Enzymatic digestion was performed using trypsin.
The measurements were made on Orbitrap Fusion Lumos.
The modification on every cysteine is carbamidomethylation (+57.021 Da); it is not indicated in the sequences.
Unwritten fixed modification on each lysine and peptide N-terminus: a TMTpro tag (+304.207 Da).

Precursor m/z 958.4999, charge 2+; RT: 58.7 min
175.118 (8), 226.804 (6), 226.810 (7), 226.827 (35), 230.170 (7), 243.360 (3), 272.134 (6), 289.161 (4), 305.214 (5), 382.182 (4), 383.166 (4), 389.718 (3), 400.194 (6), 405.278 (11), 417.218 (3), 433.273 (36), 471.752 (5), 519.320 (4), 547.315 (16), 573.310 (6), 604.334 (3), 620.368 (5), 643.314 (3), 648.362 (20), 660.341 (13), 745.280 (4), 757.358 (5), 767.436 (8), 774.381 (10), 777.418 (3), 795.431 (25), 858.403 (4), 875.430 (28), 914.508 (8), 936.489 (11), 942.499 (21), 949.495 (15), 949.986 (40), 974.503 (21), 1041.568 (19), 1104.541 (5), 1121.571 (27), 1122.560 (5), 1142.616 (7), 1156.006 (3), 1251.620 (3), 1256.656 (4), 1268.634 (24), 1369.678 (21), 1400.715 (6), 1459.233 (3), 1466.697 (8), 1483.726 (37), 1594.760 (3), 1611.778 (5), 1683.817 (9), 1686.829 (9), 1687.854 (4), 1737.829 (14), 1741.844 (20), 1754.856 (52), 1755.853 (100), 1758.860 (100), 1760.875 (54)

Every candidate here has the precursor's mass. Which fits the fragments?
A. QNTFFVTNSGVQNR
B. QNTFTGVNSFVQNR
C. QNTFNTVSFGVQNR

A; QNTFFVTNSGVQNR.

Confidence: 0.99
Ions assigned: precursor-NH3++ (949.986); y(13)+ (1483.726); b(1)+ (433.273); y(8)+ (875.430); y(10)+ (1121.571); b(4)+ (795.431); y(11)+ (1268.634); y(9)+ (974.503); b(5)+ (942.499); y(12)+ (1369.678); b(3)+ (648.362); b(6)+ (1041.568); b(2)+ (547.315); precursor-H2O++ (949.495); y(6)+ (660.341); a(1)+ (405.278); y(7)+ (774.381); a(4)+ (767.436); y(1)+ (175.118); y(13)-NH3+ (1466.697); a(5)+ (914.508); b(7)+ (1142.616); y(3)-NH3+ (400.194); y(2)-NH3+ (272.134); y(5)+ (573.310); b(10)+ (1400.715); tag ion (305.214); y(7)-NH3+ (757.358); a(3)+ (620.368); y(10)-NH3+ (1104.541); b(8)+ (1256.656); y(2)+ (289.161); y(8)-NH3+ (858.403); a(2)+ (519.320); y(6)-NH3+ (643.314); y(11)-NH3+ (1251.620); y(3)+ (417.218); b(4)-H2O+ (777.418)